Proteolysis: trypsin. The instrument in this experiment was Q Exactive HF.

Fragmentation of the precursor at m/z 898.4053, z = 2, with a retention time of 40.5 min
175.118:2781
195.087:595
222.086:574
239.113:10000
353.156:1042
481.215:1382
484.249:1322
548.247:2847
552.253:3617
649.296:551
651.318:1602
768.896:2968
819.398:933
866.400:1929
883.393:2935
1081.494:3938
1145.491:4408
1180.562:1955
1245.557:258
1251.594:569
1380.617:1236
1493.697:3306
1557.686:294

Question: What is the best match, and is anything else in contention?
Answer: {"THNQAVFDAYTPEM[Oxidation]R": 0.99}

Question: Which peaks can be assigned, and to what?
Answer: y1 (175.118); b2 (239.113); b3 (353.156); b4 (481.215); y4-CH4SO (484.249); y4 (548.247); b5 (552.253); y5 (649.296); b6 (651.318); y7-CH4SO (819.398); prec-CH4SO++ (866.400); y7 (883.393); y9-CH4SO (1081.494); y9 (1145.491); y10-CH4SO (1180.562); y11-CH4SO (1251.594); y13-CH4SO (1493.697); y13 (1557.686)

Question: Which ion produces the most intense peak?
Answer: The annotation at m/z 239.113 is b2, which stands for the first 2 residues (TH), charge 1+.

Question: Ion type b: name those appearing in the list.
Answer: b2, b3, b4, b5 and b6.

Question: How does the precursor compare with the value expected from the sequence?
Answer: Computed m/z 898.4070, giving -1.9 ppm error.

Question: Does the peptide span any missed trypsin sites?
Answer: None.